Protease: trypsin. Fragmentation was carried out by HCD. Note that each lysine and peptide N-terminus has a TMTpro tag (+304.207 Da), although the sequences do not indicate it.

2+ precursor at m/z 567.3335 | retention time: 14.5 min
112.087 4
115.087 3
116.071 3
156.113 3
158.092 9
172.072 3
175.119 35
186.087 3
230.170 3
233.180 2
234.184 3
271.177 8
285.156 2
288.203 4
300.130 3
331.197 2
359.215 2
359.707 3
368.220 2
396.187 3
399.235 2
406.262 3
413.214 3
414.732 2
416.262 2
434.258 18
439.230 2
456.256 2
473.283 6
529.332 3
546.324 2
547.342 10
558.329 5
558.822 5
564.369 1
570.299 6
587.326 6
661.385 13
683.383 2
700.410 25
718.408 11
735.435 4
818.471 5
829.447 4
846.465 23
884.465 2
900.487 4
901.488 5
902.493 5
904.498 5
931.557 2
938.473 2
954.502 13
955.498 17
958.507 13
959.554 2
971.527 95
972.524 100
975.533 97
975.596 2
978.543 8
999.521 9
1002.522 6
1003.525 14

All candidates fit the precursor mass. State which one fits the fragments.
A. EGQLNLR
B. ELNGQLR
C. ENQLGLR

Candidate B.

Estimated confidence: high
What each peak is: imm. R-NH3 112.087; y1-NH3 158.092; y1 175.119; y2-NH3 271.177; int(LNG) 285.156; y2 288.203; int(NGQ) 300.130; y3-NH3 399.235; a1 406.262; int(LNGQ) 413.214; y3 416.262; b1 434.258; y4-NH3 456.256; y4 473.283; b2-H2O 529.332; b2 547.342; precursor-H2O(2+) 558.329; precursor-NH3(2+) 558.822; y5-NH3 570.299; y5 587.326; b3 661.385; y6-NH3 683.383; y6 700.410; b4 718.408; a5 818.471; b5 846.465; a6 931.557; b6 959.554